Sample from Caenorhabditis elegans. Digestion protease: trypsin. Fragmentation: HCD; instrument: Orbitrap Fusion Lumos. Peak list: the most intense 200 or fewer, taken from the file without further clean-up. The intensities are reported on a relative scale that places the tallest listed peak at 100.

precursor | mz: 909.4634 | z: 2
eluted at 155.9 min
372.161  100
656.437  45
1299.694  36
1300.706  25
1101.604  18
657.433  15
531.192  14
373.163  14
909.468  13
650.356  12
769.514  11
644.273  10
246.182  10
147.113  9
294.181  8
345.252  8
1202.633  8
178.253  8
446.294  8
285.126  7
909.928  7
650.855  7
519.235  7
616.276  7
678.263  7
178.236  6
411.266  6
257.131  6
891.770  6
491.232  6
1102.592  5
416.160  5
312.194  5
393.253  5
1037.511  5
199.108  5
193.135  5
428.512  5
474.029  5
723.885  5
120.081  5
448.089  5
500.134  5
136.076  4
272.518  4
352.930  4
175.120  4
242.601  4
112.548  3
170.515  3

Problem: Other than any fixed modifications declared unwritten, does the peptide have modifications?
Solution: Yes, it bears cyclisation to pyroglutamate on the N-terminus, oxidation on M3 and carbamidomethylation on C8.

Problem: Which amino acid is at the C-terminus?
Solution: K, that is, lysine.

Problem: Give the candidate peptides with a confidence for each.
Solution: (pyro)-QIM(ox)FPTGC(cam)DIPLTVVK, probability 99%

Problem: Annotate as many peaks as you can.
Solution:
120.081: immonium F
147.113: y1
199.108: PT internal
246.182: y2
294.181: PLT-H2O internal
312.194: PLT internal
345.252: y3
372.161: b3
373.163: b3 isotope
416.160: PTGC(cam) internal
446.294: y4
491.232: a4
519.235: b4
531.192: PTGC(cam)D internal
616.276: b5
644.273: PTGC(cam)DI internal
650.356: y12^2+
650.855: y12^2+ isotope
656.437: y6
723.885: y13^2+
769.514: y7
909.468: prec^2+
1101.604: y10
1202.633: y11
1299.694: y12
1300.706: y12 isotope

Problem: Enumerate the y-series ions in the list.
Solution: y1, y2, y3, y4, y6, y7, y10, y11, y12 and y13.

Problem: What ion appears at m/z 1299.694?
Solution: m/z 1299.694 corresponds to y12, i.e. the last 12 residues (PTGCDIPLTVVK), charge 1+.